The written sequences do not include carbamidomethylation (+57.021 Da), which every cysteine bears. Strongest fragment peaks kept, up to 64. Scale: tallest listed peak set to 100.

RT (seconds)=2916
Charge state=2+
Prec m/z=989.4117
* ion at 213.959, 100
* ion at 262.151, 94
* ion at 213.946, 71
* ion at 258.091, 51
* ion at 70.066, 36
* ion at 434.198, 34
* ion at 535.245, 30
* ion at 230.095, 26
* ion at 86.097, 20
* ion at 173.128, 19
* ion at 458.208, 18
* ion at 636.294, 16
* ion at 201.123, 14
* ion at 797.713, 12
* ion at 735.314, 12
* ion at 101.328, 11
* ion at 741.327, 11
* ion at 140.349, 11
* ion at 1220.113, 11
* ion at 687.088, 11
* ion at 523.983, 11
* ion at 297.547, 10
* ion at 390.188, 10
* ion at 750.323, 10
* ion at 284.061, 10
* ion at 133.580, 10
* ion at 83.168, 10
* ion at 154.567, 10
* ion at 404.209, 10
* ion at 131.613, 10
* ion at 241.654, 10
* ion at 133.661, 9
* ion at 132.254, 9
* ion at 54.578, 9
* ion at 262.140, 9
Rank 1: ISPCGGYNDTYNTTGDSR, probability 90%
Calculated monoisotopic mass: 1976.8170 Da | Precursor mass error: -4.1 ppm | Matched intensity: 49% | Bonds covered: 7 of 17 | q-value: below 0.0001 | Protein match: Xenobiotic reductase (CNAG_01112, J9VR03) | Residues: 238-255 | Organism: Cryptococcus neoformans
Matched peaks:
70.066  immonium P
86.097  immonium L/I
173.128  a2
201.123  b2
230.095  int PC-CO
258.091  int PC
262.151  y2
434.198  y4
458.208  b4
535.245  y5
636.294  y6
735.314  b7

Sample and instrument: Species: Cryptococcus neoformans VNI. Conditions of this sample: strain: clinical isolate 2807 (VNI); material: cytoplasmic protein extract of yeast cells; medium: minimal medium. The peptides result from digestion with trypsin. Source instrument: Q Exactive HF.